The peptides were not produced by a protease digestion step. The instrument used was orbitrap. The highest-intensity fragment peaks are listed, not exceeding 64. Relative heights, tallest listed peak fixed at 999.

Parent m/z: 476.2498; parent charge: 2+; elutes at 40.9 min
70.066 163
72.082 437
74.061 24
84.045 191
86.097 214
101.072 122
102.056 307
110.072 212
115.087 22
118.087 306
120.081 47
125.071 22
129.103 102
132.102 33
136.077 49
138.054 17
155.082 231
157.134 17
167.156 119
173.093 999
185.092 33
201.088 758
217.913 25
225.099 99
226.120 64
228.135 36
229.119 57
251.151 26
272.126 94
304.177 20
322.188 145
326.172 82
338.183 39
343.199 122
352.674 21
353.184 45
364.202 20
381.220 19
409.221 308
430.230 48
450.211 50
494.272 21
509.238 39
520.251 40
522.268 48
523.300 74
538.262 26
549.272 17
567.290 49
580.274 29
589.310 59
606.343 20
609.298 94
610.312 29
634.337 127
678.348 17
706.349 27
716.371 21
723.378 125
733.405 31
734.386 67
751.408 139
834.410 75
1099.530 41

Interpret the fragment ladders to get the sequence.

The precursor has m/z 476.2498 and charge 2+, which gives a neutral mass of 950.485 Da.

The y ladder begins at 19.018 (water plus a proton) and is read from the C-terminus:
y1 118.087: +99.069 = V
y3 343.199: +225.112 = a mass that would fit P + Q
y4 430.230: +87.031 = S
y5 567.290: +137.060 = H
y7 751.408: +184.118 = a mass that would fit A + L/I
Subtracting the last y ion from MH+: 200.08 = a mass that would fit A + E

b ions read from the N-terminal end; the starting point is a proton (1.007):
b2 201.088: +200.081 = a mass that would fit A + E, or C + P
b3 272.126: +71.038 = A
b5 522.268: +250.142 = a mass that would fit H + L/I
b6 609.298: +87.030 = S
b7 706.349: +97.051 = P
b8 834.410: +128.061 = Q
Remainder from the last b ion to MH+ minus water: 99.07 = V

Between the cleavages of b 272.126 and y 567.290, by the precursor mass: 113.08 = L/I

The steps fix [200.081 Da]ALHSPQV, where a mass stands for residues that they leave open. Leu and Ile weigh the same, so both are written L.

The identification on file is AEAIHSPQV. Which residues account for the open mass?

Gap 200.081 -> AE (200.080)
Its calculated mass is 950.482 Da, and the precursor gives 950.485.

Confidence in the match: 0.99
Matched peaks:
- Imm-P, 70.07
- Imm-V, 72.08
- Imm-E-H2O, 84.05
- Imm-L/I, 86.10
- Imm-Q, 101.07
- Imm-E, 102.06
- Imm-H, 110.07
- y1, 118.09
- a2, 173.09
- internal SP, 185.09
- b2, 201.09
- internal HS, 225.10
- internal PQ, 226.12
- y2-H2O, 228.14
- y2-NH3, 229.12
- internal IH, 251.15
- b3, 272.13
- internal AIH, 322.19
- y3-NH3, 326.17
- internal IHS, 338.18
- y3, 343.20
- internal AIHS, 409.22
- y4, 430.23
- internal HSPQ, 450.21
- a5, 494.27
- b5, 522.27
- y5-H2O, 549.27
- y5, 567.29
- b6, 609.30
- b7, 706.35
- y7-H2O, 733.41
- y7-NH3, 734.39
- y7, 751.41
- b8, 834.41